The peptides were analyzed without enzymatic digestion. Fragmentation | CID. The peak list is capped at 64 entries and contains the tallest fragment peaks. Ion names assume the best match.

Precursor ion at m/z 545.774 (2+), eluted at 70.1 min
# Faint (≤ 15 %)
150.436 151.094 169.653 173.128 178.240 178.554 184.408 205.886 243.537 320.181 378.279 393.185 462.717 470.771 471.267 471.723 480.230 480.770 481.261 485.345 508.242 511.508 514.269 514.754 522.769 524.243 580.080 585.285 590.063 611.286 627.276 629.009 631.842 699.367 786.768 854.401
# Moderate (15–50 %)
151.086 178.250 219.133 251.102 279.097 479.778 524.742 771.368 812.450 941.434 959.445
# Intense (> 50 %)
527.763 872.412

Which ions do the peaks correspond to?
y2 +SI 219.133, y3 +T 320.181, y6 +EHI 699.367, y7 +L 812.450, b2 +DY 279.097, b6 771.368, b7 +T 872.412, b8 +S 959.445, b8²⁺ 480.230, b7-H2O 854.401, b8-H2O 941.434, a2 251.102

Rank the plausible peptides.
DYLEHITSI - high, 99%

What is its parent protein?
Endoplasmic reticulum metallopeptidase 1 (ERMP1, Q7Z2K6), residues 114 to 122.

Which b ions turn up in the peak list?
b2, b6, b7 and b8.

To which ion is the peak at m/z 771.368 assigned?
m/z 771.368 represents b6, namely the first 6 residues (DYLEHI), charge 1+.

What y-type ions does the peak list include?
y2, y3, y6 and y7.